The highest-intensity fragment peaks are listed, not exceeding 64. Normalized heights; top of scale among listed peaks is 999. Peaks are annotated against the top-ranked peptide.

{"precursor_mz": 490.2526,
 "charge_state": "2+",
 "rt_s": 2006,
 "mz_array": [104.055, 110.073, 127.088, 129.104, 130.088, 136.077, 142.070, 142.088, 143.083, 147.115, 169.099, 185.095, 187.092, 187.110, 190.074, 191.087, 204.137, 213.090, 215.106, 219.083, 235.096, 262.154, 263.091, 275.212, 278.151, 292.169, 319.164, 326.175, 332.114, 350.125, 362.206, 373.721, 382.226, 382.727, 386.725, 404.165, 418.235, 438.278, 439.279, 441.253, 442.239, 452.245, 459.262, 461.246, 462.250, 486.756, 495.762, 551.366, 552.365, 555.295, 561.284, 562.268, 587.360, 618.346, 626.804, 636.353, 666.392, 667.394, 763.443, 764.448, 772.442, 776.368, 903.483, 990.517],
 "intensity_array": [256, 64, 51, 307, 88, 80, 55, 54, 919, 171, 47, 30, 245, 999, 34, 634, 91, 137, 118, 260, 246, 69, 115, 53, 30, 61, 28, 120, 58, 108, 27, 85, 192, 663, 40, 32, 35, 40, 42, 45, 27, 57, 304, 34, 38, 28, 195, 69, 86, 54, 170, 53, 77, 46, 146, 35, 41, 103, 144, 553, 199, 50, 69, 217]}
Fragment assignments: {"147.115": "y1", "204.137": "y2", "319.164": "y3", "418.235": "y4", "555.295": "y5", "278.151": "y5²⁺", "562.268": "b5", "776.368": "b7", "129.104": "y1-H2O", "130.088": "y1-NH3", "187.110": "y2-NH3", "213.090": "a2", "110.073": "immonium H"}
Best candidate: (pyro)-QEALHVDGK
Confidence: 99%
Calculated mass: 978.4771 Da
Error: +13.9 ppm
Intensity explained: 22%
Cleavages seen: 5 of 8
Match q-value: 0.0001
Order not shown by the fragments: Q1-L4
Likely interfering peptide: SMMMSMGQKPSQK, 3+, precursor 490.90. Ions: b2 219.083, b3 350.125, y3 362.206, y4 459.262, y5 587.360, y7 772.442, y8 903.483, y9 990.517

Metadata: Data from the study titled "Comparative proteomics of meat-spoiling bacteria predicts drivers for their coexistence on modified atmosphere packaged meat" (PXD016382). Sample details: material: bacterial cells; medium: meat simulation medium; time: exponential growth phase. Digest: trypsin. Data were collected with HCD fragmentation on Q Exactive HF-X.